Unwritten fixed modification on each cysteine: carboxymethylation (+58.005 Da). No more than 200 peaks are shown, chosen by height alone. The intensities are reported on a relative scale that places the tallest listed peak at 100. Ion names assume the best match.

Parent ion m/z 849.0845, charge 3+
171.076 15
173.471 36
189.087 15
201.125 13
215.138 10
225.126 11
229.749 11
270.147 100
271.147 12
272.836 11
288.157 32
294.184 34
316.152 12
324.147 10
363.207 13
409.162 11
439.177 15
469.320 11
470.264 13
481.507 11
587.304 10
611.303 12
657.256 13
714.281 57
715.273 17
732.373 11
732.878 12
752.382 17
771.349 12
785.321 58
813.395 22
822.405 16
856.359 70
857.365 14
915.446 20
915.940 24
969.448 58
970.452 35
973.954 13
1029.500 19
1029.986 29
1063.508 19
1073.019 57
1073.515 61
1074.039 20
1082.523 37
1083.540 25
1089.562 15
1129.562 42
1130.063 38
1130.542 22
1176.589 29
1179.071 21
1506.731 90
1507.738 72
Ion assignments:
  294.184 y_2 +FK
  657.256 y_5 +SCD
  714.281 y_6 +G
  785.321 y_7 +A
  856.359 y_8 +A
  969.448 y_9 +L
  1082.523 y_10 +L
  1506.731 y_14
  822.405 y_15(2+) +H
  915.446 y_16(2+) +W
  1029.500 y_18(2+) +LD
  1073.019 y_19(2+) +S
  1129.562 y_20(2+) +L
  1179.071 y_21(2+) +V
  189.087 b_2 +ST
  288.157 b_3 +V
  732.373 b_13(2+)
  813.395 y_15-18(2+)
  171.076 b_2-18
  270.147 b_3-18
  470.264 b_5-18
  201.125 internal-TV
  316.152 internal-SLD
  324.147 internal-WH
  439.177 internal-DWH
  271.147 b_3-18+i
  732.878 b_13(2+)+i
  857.365 y_8+i
  915.940 y_16(2+)+i
  970.452 y_9+i
  1073.515 y_19(2+)+i
  1130.063 y_20(2+)+i
  1507.738 y_14+i
Sequences that fit:
1) STVLSLDWHPNNVLLAAGSCDFK (99%)
Mods: only the fixed ones; Calculated monoisotopic mass: 2544.2319 Da; Share of listed intensity explained: 75%; Bonds covered: 14 of 22; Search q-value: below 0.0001; Residues the ladder does not order: S1-T2, L6-D7, P10-V13, S19-D21, F22-K23

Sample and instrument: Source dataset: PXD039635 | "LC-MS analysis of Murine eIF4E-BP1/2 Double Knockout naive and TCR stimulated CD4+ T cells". The biological source of the sample is Mus musculus. Sample conditions: material: CD4+ T cells. Enzyme used for proteolysis: trypsin. Instrument of acquisition: Orbitrap Fusion.